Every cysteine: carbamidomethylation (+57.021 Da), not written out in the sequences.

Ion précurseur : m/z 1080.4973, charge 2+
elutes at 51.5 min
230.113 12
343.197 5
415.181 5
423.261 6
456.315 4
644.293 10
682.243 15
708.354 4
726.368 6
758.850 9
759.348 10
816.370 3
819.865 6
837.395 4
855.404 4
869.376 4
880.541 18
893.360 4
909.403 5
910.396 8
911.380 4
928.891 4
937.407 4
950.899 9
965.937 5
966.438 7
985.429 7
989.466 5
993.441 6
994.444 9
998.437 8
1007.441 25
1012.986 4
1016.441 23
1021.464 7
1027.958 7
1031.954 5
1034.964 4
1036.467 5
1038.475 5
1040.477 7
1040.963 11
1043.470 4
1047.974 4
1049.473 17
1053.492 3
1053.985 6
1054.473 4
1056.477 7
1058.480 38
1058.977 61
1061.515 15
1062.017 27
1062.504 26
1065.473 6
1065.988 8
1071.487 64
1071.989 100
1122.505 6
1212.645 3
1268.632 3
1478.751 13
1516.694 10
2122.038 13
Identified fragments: 1071.989 -> precursor-NH3++, 1071.487 -> precursor-H2O++, 1007.441 -> b17++, 230.113 -> b2, 759.348 -> y12++ iso1, 1516.694 -> y12, 644.293 -> b6, 950.899 -> b16++, 758.850 -> y12++, 910.396 -> b8, 998.437 -> b17-H2O++, 1021.464 -> y8, 966.438 -> y16++ iso1, 726.368 -> y6, 423.261 -> y3, 1122.505 -> y9, 965.937 -> y16++, 909.403 -> y15++, 343.197 -> b3, 1038.475 -> b9, 415.181 -> int(LGED), 893.360 -> y7, 869.376 -> b15++, 708.354 -> y6-H2O, 816.370 -> y13++
Peptide candidates:
1) TQLGEDHEKTKESSEYLK and a potassium ion in place of a proton (+37.956 Da), position not fixed by the fragments | 0.90
Neutral mass: 2158.980 Da

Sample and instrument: Species listed for the study: Homo sapiens and Mus musculus. The peptides come from proteins digested with trypsin. Spectra were acquired on Q Exactive.